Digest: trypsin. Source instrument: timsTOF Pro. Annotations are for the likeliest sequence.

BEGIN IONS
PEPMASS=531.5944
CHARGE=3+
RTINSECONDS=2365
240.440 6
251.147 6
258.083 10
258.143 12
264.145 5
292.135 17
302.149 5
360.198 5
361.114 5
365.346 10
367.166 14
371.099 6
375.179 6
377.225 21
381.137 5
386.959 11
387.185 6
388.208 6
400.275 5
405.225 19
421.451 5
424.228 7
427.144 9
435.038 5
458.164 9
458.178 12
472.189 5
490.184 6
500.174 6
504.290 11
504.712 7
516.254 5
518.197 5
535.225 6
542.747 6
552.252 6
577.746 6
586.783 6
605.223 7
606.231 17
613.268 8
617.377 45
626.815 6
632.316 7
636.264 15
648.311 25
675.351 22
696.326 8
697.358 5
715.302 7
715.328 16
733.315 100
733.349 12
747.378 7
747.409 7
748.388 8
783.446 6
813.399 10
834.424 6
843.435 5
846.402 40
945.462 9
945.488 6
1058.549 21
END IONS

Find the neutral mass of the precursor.
1591.761 Da, calculated as (m/z − 1.00728) × 3.

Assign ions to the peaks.
y2-H2O 258.143, internal-C[Carbamidomethyl]AE 361.114, y6^2 367.166, b4-NH3 381.137, y3-H2O 387.185, internal-PGHL 405.225, internal-PGHLV 504.290, b5-NH3 518.197, b5 535.225, internal-PGHLVL 617.377, y11^2 626.815, y5 636.264, b6 648.311, y12^2 675.351, y6-H2O 715.302, b13-NH3^2 715.328, y6 733.315, b7 747.378, b8-NH3 843.435, y7 846.402, y8 945.462, y9 1058.549

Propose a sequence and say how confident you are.
DQPGHLVLPC[Carbamidomethyl]AEEK - 99%

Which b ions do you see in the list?
b5, b6 and b7.

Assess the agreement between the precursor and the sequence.
The m/z calculates to 531.5961, so the error is -3.2 ppm.